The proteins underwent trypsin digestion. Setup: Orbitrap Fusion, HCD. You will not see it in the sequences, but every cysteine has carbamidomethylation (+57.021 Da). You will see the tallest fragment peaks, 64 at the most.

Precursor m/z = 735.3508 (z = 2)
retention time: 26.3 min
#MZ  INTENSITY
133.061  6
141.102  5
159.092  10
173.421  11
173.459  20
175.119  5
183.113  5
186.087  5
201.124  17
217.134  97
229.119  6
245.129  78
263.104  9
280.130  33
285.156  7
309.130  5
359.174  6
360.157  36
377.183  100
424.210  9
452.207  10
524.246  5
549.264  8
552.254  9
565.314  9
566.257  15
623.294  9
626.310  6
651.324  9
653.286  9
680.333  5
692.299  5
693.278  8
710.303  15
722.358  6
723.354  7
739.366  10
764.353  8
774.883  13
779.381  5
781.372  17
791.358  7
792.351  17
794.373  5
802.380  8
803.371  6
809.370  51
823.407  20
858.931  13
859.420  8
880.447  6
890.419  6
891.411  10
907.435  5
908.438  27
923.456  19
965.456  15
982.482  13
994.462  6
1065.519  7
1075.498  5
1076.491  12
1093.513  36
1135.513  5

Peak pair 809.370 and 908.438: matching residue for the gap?
The observed gap, 99.068, agrees with the residue mass of valine (V), 99.068.

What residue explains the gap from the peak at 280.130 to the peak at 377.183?
The gap equals 97.053 and corresponds to proline (P), which has a residue mass of 97.053.

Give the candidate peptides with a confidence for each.
1. WAGHNSGVVGQPFN | 99%

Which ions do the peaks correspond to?
133.061: y1
159.092: imm. W
186.087: GQ internal
217.134: PF-CO internal
245.129: PF internal
263.104: y2-NH3
280.130: y2
285.156: VGQ internal
309.130: GHN internal
359.174: y3-H2O
360.157: y3-NH3
377.183: y3
424.210: a4
452.207: b4
566.257: b5
653.286: b6
692.299: b7-H2O
693.278: b7-NH3
710.303: b7
781.372: a8
791.358: b8-H2O
792.351: b8-NH3
809.370: b8
880.447: a9
890.419: b9-H2O
891.411: b9-NH3
908.438: b9
965.456: b10
1065.519: a11
1075.498: b11-H2O
1076.491: b11-NH3
1093.513: b11

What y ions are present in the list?
y1, y2 and y3.

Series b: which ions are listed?
b4, b5, b6, b7, b8, b9, b10 and b11.

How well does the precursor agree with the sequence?
A theoretical m/z of 735.3497 puts the error at +1.6 ppm.

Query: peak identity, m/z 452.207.
The ion b4 gives the peak at m/z 452.207; it corresponds to the first 4 residues (WAGH), charge 1+.